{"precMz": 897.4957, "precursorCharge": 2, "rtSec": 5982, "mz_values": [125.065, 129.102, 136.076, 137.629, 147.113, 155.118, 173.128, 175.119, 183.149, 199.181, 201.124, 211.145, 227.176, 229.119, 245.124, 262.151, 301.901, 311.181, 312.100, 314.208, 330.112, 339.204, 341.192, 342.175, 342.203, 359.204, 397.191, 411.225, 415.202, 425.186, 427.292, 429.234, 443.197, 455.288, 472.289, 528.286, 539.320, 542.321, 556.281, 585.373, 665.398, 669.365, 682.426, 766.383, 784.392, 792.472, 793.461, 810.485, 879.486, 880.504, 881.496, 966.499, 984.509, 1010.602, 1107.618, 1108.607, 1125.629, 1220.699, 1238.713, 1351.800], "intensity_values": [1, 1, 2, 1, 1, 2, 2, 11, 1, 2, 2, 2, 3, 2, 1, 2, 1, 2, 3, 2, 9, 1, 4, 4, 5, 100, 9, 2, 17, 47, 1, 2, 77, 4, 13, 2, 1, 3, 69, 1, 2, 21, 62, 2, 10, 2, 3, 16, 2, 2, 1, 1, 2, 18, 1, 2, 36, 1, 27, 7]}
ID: C(+39.99)VSLLLDLSQPLLPSR
P(correct): 0.70
Neutral mass: 1792.977 Da
Peaks accounted for:
| m/z | ion |
|---|---|
| 173.13 | internal SL-CO |
| 175.12 | y1 |
| 183.15 | internal PL-CO |
| 199.18 | internal LL-CO |
| 201.12 | internal SL |
| 211.15 | internal PL |
| 227.18 | internal LL |
| 229.12 | internal LD |
| 245.12 | y2-NH3 |
| 262.15 | y2 |
| 312.10 | b3-H2O |
| 314.21 | internal SLL |
| 330.11 | b3 |
| 339.20 | internal QPL |
| 341.19 | y3-H2O |
| 342.18 | y3-NH3 |
| 342.20 | internal LLD |
| 359.20 | y3 |
| 415.20 | a4 |
| 425.19 | b4-H2O |
| 427.29 | internal SLLL |
| 429.23 | internal LDLS |
| 443.20 | b4 |
| 455.29 | internal LLLD |
| 472.29 | y4 |
| 528.29 | a5 |
| 556.28 | b5 |
| 585.37 | y5 |
| 665.40 | y6-NH3 |
| 669.37 | b6 |
| 682.43 | y6 |
| 766.38 | b7-H2O |
| 784.39 | b7 |
| 792.47 | y7-H2O |
| 793.46 | y7-NH3 |
| 810.49 | y7 |
| 966.50 | b9-H2O |
| 984.51 | b9 |
| 1010.60 | y9 |
| 1107.62 | y10-H2O |
| 1108.61 | y10-NH3 |
| 1125.63 | y10 |
| 1220.70 | y11-H2O |
| 1238.71 | y11 |
| 1351.80 | y12 |

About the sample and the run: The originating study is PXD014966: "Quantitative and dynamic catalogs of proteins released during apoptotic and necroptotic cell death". This one is from Homo sapiens. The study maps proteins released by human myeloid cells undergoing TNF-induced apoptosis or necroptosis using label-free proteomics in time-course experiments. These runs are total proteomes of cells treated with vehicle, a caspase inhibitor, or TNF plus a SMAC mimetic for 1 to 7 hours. Sample details: time: 7 h; method: label-free. Enzyme used for proteolysis: trypsin. The fragmentation method was HCD.